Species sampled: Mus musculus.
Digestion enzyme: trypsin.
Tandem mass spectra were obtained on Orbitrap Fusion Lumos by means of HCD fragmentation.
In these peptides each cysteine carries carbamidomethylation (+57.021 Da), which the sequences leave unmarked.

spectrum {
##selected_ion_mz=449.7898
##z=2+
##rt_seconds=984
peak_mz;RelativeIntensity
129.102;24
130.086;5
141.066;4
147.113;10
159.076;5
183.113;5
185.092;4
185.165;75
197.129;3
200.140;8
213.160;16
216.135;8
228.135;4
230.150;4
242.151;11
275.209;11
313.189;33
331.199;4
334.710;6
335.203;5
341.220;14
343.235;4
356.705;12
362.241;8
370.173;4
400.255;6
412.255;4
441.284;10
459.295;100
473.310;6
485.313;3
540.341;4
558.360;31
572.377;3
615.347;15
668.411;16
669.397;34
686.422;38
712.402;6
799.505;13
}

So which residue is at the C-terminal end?
Residue: lysine (K).

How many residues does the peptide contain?
Residue count: 8.

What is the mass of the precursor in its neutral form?
Applying (m/z − 1.00728) × 2 yields 897.565 Da.

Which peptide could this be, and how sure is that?
VIQVPSKK, 99%

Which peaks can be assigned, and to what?
m/z 147.113: y1 +K
m/z 275.209: y2 +K
m/z 362.241: y3 +S
m/z 459.295: y4 +P
m/z 230.150: y4^2
m/z 558.360: y5 +V
m/z 686.422: y6 +Q
m/z 799.505: y7 +I
m/z 400.255: y7^2
m/z 213.160: b2 +VI
m/z 341.220: b3 +Q
m/z 129.102: y1-H2O
m/z 130.086: y1-NH3
m/z 441.284: y4-H2O
m/z 668.411: y6-H2O
m/z 669.397: y6-NH3
m/z 334.710: y6-H2O^2
m/z 335.203: y6-NH3^2
m/z 185.165: a2
m/z 185.092: int PS
m/z 197.129: int VP
m/z 200.140: int QV-CO
m/z 216.135: int SK
m/z 228.135: int QV
m/z 242.151: int IQ
m/z 313.189: int PSK
m/z 412.255: int VPSK